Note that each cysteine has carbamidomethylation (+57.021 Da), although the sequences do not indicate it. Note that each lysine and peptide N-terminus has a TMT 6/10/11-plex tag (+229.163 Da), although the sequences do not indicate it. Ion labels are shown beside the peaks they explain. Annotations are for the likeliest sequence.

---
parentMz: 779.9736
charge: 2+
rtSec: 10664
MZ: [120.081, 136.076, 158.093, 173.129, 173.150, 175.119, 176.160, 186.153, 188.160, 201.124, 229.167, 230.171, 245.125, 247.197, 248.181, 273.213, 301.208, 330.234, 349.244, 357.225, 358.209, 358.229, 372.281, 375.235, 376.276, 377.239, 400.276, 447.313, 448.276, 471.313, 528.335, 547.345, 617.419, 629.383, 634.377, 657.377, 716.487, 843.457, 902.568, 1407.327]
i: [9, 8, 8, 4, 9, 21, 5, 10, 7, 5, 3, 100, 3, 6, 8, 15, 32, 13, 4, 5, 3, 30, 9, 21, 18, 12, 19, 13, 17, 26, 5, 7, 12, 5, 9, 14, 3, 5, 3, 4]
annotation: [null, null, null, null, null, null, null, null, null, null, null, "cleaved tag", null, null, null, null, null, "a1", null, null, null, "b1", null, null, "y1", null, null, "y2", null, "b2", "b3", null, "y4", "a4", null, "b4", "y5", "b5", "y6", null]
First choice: QLGEWVGLAK
How sure: near certain, 99%
PTMs: only the fixed ones | Monoisotopic mass: 1557.9285 Da | Error: +2.7 ppm | Source protein: 40S ribosomal protein S12 (EHUX00137_LOCUS3954, R1CH68) | Protein positions: 96-105 | Taxon: Emiliania huxleyi | Neutral mass: 1557.933 Da | Residues whose order the peaks leave open: G7-L8

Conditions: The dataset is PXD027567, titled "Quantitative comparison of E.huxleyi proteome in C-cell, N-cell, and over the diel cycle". Biological source: Emiliania huxleyi. Proteolytic enzyme: trypsin. Instrument = Q Exactive HF; fragmentation = HCD.